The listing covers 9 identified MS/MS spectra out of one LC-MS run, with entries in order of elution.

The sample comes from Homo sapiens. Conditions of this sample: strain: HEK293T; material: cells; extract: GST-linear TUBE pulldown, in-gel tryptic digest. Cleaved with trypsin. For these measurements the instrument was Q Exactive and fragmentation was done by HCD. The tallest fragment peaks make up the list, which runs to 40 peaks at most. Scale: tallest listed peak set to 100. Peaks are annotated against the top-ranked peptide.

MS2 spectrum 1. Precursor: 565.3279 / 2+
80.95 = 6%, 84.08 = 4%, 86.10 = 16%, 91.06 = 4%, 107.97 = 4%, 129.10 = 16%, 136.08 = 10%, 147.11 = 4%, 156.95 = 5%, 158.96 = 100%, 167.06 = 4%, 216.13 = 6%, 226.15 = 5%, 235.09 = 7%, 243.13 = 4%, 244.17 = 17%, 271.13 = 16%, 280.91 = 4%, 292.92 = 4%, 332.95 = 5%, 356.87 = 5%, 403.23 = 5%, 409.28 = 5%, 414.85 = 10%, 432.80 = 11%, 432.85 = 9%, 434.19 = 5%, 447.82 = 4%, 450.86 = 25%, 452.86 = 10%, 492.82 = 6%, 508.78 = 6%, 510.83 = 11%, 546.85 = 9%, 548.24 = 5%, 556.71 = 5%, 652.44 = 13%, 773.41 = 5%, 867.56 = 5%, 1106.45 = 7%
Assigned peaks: {"y1": 147.11, "y2": 244.17, "y6": 652.44, "y8": 867.56, "y9(2+)": 508.78, "b7": 773.41, "y1-18": 129.10, "y2-18": 226.15, "a2": 235.09, "imm. K-17": 84.08, "imm. L/I": 86.10}
Assignment: IC[+45.9877]SKPVVLPK
Conf.: fairly high, 90%
Protein match: DNA-dependent protein kinase catalytic subunit (PRKDC, P78527)

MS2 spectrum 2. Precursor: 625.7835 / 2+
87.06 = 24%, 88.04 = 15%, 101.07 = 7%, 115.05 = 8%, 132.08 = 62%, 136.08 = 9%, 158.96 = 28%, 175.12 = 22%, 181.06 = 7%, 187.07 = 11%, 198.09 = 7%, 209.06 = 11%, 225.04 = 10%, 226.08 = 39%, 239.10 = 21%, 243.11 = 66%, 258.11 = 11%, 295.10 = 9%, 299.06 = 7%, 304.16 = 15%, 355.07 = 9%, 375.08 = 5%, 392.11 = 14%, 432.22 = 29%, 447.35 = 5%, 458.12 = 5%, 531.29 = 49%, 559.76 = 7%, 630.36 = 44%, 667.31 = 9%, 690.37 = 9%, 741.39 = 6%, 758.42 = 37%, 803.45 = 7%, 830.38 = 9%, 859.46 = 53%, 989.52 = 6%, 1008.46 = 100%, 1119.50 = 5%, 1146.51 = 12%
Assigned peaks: {"y1": 175.12, "y2": 304.16, "y3": 432.22, "y4": 531.29, "y5": 630.36, "y6": 758.42, "y7": 859.46, "y8": 1008.46, "b2": 243.11, "b3": 392.11, "y6-17": 741.39, "y9-18(2+)": 559.76, "b2-17": 226.08, "b3-17": 375.08, "a1": 87.06, "internal QE": 258.11, "imm. Q": 101.07}
Assignment: NQC[+45.9877]TQVVQER
Conf.: fairly high, 90%
Protein match: Desmoplakin (DSP, P15924)

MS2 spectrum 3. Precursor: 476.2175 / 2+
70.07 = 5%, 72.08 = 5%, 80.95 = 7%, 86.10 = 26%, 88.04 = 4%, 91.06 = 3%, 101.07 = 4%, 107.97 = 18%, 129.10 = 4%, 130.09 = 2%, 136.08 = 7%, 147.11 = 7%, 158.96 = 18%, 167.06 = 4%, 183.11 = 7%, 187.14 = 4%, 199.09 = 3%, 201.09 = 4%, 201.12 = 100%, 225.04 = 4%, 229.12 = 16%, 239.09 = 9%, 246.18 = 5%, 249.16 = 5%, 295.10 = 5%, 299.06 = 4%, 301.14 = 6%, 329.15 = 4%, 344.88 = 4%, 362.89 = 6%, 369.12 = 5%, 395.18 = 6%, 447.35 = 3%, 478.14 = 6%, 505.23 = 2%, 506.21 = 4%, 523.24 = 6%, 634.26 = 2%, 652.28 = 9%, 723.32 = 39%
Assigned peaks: {"y1": 147.11, "y2": 246.18, "y3": 395.18, "y4": 523.24, "y5": 652.28, "y6": 723.32, "b2": 229.12, "y1-18": 129.10, "y1-17": 130.09, "y4-18": 505.23, "y4-17": 506.21, "a1": 88.04, "a2": 201.12, "internal AE": 201.09, "internal AEQ": 329.15, "internal AEQC[+45.9877]": 478.14, "imm. V": 72.08, "imm. L/I": 86.10, "imm. Q": 101.07}
Assignment: DLAEQC[+45.9877]VK
Conf.: fairly high, 90%
Protein match: E3 ubiquitin-protein ligase HECTD1 (HECTD1, Q9ULT8)

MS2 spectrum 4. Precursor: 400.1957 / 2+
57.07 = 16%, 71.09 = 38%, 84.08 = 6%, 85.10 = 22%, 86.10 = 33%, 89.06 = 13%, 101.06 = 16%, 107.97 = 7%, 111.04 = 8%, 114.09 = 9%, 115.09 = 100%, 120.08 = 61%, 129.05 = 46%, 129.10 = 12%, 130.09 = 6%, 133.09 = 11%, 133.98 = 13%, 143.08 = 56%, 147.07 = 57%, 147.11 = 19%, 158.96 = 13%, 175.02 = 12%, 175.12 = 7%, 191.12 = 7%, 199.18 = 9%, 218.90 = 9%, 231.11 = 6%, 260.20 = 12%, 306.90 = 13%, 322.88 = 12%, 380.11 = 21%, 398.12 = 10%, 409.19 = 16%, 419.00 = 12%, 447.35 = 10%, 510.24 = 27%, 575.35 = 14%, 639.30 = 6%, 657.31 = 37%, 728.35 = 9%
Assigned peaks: {"y1": 147.11, "y2": 260.20, "y3": 409.19, "y4": 510.24, "y5": 657.31, "y6": 728.35, "b2": 143.08, "y1-18": 129.10, "y1-17": 130.09, "y5-18": 639.30, "a2": 115.09, "internal FTC[+45.9877]-18": 380.11, "internal FTC[+45.9877]": 398.12, "imm. K-17": 84.08, "imm. L/I": 86.10, "imm. F": 120.08}
Assignment: AAFTC[+45.9877]IK
Conf.: fairly high, 90%
Protein match: E3 ubiquitin-protein ligase HUWE1 (HUWE1, Q7Z6Z7)

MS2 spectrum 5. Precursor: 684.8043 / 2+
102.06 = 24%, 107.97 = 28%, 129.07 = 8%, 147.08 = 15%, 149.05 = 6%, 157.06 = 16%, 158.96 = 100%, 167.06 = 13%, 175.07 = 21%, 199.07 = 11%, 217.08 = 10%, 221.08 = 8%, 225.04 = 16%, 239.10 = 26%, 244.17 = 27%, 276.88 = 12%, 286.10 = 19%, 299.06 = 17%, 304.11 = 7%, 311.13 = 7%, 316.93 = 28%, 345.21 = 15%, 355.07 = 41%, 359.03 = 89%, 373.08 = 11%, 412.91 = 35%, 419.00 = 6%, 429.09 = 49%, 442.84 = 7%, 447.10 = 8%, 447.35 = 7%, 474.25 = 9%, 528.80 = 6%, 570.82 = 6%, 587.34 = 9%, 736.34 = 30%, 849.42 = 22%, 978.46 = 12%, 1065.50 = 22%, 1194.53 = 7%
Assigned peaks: {"y2": 244.17, "y3": 345.21, "y4": 474.25, "y5": 587.34, "y6": 736.34, "y7": 849.42, "y8": 978.46, "y9": 1065.50, "y10": 1194.53, "b2": 175.07, "b3": 304.11, "b2-18": 157.06, "b3-18": 286.10, "a2": 147.08, "imm. E": 102.06}
Assignment: SSESELC[+45.9877]IETPK
Conf.: fairly high, 90%
Protein match: E3 ubiquitin-protein ligase HUWE1 (HUWE1, Q7Z6Z7)

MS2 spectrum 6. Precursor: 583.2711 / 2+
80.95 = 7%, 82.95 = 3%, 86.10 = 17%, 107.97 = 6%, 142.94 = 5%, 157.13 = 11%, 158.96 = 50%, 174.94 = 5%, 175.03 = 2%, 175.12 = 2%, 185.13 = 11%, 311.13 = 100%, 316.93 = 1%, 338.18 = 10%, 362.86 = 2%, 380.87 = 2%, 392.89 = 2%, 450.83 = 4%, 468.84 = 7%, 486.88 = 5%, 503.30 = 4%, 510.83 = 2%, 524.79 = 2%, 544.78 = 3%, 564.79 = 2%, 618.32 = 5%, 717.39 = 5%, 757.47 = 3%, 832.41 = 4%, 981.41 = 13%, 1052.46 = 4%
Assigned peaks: {"y1": 175.12, "y4": 503.30, "y5": 618.32, "y6": 717.39, "y7": 832.41, "y8": 981.41, "y9": 1052.46, "b2": 185.13, "a2": 157.13, "imm. L/I": 86.10}
Assignment: LAC[+45.9877]DVDQVTR
Conf.: fairly high, 90%
Protein match: DNA-dependent protein kinase catalytic subunit (PRKDC, P78527)

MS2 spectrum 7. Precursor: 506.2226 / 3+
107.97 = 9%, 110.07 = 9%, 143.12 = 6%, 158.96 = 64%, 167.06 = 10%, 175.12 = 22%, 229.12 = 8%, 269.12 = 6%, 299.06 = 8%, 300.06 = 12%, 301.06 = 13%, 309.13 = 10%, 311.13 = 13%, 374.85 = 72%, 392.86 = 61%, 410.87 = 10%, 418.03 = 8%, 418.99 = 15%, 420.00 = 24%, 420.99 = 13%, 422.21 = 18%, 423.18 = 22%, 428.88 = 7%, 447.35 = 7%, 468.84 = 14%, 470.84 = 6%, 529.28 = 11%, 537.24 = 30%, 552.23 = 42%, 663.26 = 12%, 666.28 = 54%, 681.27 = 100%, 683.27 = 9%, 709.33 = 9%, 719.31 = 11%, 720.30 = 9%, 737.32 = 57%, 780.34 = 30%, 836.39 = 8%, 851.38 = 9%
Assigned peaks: {"y1": 175.12, "y3": 423.18, "y4": 552.23, "y5": 681.27, "y6": 780.34, "y7": 851.38, "b3": 309.13, "b4": 422.21, "b5": 537.24, "b5(2+)": 269.12, "b6": 666.28, "b7": 737.32, "b8": 836.39, "y5-18": 663.26, "b7-18": 719.31, "b7-17": 720.30, "a7": 709.33, "internal LD": 229.12, "imm. H": 110.07}
Assignment: HGNLDEAVEEC[+45.9877]VR
Conf.: fairly high, 90%
Protein match: E3 ubiquitin-protein ligase RNF31 (RNF31, Q96EP0)

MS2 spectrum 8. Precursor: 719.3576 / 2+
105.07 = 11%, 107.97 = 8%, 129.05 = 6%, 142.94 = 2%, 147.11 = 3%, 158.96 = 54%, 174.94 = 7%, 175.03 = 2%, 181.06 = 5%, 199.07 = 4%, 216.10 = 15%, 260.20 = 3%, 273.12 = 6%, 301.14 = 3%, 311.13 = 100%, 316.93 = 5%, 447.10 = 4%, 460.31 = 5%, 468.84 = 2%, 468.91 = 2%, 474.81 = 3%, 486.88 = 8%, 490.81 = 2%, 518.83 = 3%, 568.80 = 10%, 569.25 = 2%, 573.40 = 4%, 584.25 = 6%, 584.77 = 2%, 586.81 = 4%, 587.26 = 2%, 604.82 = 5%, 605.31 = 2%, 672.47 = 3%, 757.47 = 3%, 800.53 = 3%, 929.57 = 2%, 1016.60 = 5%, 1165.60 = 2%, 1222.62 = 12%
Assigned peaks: {"y1": 147.11, "y2": 260.20, "y4": 460.31, "y5": 573.40, "y6": 672.47, "y7": 800.53, "y8": 929.57, "y9": 1016.60, "y10": 1165.60, "y11": 1222.62, "b2": 216.10, "b3": 273.12, "b2-17": 199.07}
Assignment: SQGC[+45.9877]SEQVLTVLK
Conf.: fairly high, 90%
Protein match: DNA-dependent protein kinase catalytic subunit (PRKDC, P78527)

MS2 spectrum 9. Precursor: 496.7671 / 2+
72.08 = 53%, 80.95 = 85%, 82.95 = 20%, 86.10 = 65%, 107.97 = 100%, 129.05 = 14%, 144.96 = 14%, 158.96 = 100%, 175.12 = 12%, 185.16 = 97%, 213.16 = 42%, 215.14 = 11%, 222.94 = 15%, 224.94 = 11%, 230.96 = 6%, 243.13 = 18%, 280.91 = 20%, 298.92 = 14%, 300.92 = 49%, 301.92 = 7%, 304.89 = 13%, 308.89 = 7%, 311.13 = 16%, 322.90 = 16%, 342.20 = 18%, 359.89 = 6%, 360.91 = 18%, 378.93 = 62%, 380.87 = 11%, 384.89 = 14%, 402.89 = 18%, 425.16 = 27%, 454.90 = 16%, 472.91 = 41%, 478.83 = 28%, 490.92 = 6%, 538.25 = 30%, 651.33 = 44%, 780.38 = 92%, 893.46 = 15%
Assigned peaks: {"y1": 175.12, "y3": 425.16, "y4": 538.25, "y5": 651.33, "y6": 780.38, "y7": 893.46, "b2": 213.16, "b3": 342.20, "a2": 185.16, "imm. V": 72.08, "imm. L/I": 86.10}
Assignment: VLELIC[+45.9877]TR
Conf.: fairly high, 90%
Protein match: E3 ubiquitin-protein ligase HECTD1 (HECTD1, Q9ULT8)